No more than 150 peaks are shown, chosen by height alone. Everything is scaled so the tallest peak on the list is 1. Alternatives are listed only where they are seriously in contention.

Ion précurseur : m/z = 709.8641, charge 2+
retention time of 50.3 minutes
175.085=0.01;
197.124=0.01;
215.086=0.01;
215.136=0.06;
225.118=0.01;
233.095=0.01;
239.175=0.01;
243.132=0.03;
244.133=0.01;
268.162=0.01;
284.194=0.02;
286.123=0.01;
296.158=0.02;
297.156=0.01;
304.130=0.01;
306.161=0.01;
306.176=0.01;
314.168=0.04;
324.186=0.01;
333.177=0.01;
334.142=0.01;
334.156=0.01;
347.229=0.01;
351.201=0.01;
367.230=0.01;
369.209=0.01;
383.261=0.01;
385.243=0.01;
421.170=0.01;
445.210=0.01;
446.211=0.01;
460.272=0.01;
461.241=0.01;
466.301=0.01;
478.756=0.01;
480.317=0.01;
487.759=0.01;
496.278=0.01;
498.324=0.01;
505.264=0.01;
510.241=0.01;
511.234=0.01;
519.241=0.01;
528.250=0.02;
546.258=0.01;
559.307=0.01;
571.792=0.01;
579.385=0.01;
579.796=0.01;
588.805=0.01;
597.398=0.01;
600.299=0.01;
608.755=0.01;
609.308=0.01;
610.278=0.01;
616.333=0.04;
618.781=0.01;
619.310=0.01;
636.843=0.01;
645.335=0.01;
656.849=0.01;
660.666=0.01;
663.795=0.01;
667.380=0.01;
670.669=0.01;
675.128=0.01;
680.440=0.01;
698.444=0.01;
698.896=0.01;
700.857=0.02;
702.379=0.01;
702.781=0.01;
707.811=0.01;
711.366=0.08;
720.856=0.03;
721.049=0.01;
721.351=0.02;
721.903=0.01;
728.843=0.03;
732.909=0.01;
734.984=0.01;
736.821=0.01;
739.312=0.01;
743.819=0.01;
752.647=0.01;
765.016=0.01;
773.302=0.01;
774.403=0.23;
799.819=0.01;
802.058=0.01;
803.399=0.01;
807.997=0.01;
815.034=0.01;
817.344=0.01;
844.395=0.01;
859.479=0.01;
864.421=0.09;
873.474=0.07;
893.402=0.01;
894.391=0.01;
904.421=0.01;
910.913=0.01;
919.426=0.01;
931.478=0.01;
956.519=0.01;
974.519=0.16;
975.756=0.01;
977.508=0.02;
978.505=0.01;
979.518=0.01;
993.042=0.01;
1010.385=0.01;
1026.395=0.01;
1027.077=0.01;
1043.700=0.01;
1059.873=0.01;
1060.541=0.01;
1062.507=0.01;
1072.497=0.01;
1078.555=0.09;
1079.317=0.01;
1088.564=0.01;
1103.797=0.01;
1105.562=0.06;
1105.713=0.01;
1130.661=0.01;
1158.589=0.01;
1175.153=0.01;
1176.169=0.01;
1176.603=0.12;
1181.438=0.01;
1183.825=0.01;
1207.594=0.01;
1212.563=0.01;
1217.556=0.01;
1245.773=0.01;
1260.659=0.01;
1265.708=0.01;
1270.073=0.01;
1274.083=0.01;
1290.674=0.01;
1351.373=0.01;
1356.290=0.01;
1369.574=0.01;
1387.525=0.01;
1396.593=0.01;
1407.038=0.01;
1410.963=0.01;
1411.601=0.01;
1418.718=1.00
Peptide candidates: {"EIAMTVGTGPDSIK": "near certain"}
PTMs: none; Chemical formula: C60H103N15O22S; Calculated mass: 1417.7123 Da; Precursor error: +1.0 ppm; Intensity explained: 71%; Bond coverage: 8 of 13; From protein: Small ribosomal subunit protein eS1 (rps3ae, A0A1N5VJT7); Location: 32-45; Precursor neutral mass: 1417.714 Da; Stretches of unproven order: E1-I2, G7-T8, P10-D11, S12-K14
Fragment matches: 215.086: internal MT-H2O, 215.136: a2, 233.095: internal MT, 243.132: b2, 244.133: b2 iso1, 296.158: b3-H2O, 314.168: b3, 347.229: y3, 445.210: b4, 446.211: b4 iso1, 478.756: y10-H2O(2+), 487.759: y10(2+), 528.250: b5-H2O, 546.258: b5, 559.307: y5, 579.796: y12-H2O(2+), 588.805: y12(2+), 616.333: y6, 636.843: y13-NH3(2+), 645.335: b6, 700.857: p-H2O(2+), 774.403: y8, 803.399: b8, 873.474: y9, 956.519: y10-H2O, 974.519: y10, 1072.497: b11, 1105.562: y11, 1158.589: y12-H2O, 1176.603: y12, 1418.718: p

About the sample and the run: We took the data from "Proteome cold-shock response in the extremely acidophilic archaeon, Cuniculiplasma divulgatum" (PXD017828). The sample comes from Cuniculiplasma divulgatum. Experimental condition: strain: S5 (JCM 30642T); material: cells; medium: modified DSMZ medium 88. Digest: trypsin.